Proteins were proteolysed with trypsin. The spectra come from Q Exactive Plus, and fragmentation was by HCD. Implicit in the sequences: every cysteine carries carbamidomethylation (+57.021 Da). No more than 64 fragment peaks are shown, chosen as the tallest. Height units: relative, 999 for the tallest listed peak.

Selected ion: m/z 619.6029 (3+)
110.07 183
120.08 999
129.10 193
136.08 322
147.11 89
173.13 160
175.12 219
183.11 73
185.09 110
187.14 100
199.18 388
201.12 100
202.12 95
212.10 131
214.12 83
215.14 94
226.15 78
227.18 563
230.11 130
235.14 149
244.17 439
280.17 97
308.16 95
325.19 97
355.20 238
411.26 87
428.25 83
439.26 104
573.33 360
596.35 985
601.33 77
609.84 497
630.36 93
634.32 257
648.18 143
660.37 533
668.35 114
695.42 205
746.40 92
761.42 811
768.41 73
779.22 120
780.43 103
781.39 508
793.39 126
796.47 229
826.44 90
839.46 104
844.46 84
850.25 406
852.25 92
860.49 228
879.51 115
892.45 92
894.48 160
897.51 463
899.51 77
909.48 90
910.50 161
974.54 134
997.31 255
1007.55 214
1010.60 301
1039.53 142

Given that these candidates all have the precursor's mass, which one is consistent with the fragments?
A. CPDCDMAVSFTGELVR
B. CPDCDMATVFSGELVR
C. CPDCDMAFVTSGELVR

CPDCDMAFVTSGELVR, option C.

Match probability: 99%
Explained peaks:
| m/z | ion |
|---|---|
| 120.08 | imm. F |
| 175.12 | y1 |
| 573.33 | y5 |
| 648.18 | b5 |
| 660.37 | y6 |
| 761.42 | y7 |
| 779.22 | b6 |
| 850.25 | b7 |
| 860.49 | y8 |
| 1007.55 | y9 |